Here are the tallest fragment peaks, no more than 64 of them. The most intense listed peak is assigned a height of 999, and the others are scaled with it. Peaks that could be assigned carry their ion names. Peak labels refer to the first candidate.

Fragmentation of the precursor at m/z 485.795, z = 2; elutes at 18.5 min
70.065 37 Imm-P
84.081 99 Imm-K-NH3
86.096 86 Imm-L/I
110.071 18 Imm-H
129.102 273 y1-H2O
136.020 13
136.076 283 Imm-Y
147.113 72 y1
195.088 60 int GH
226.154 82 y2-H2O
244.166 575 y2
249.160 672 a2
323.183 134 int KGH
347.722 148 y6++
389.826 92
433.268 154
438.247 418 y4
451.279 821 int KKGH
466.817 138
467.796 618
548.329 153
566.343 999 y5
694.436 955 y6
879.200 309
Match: YIKKGHPK
Chance of being right: 0.99
Modifications: none
Molecular formula: C46H75N13O10
Share of listed intensity explained: 80%
Taxon: Mus musculus
Order not shown by the fragments: Y1-I2, G5-H6

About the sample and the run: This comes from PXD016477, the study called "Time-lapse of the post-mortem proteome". The sample is from Mus musculus. Conditions of this sample: strain: CBB6F1; material: mandible (dentary); genotype: wild type; treatment: post-mortem at 21 °C; time: 24 h post-mortem. Cleavage enzyme: trypsin. Analysis was carried out on Q Exactive.